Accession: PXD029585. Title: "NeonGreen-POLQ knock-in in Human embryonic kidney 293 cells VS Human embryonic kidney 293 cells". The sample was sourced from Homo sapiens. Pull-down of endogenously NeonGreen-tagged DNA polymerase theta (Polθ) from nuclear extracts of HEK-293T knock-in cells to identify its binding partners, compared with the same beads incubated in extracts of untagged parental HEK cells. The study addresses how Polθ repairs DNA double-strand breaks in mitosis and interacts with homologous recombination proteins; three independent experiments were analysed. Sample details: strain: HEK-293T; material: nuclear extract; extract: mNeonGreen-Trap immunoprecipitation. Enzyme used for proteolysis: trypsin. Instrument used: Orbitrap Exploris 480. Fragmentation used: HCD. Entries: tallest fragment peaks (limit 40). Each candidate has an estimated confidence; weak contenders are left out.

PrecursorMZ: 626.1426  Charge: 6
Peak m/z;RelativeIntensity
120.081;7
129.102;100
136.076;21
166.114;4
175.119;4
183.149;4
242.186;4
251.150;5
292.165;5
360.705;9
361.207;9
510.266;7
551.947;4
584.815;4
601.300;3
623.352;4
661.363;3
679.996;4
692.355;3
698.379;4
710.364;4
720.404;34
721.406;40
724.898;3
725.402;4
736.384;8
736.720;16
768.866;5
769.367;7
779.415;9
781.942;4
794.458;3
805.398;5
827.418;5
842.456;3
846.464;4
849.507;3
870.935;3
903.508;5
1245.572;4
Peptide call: LHSFESHKDEIFQVQWSPHNETILASSGTDRR (toss-up, 60%); alternatively other (toss-up, 40%)
Neutral mass: 3750.812 Da
Matched peaks:
y1: 175.119
y2++: 166.114
y13++: 710.364
y15++: 827.418
y15+++: 551.947
y16++: 870.935
b2: 251.150
imm. F: 120.081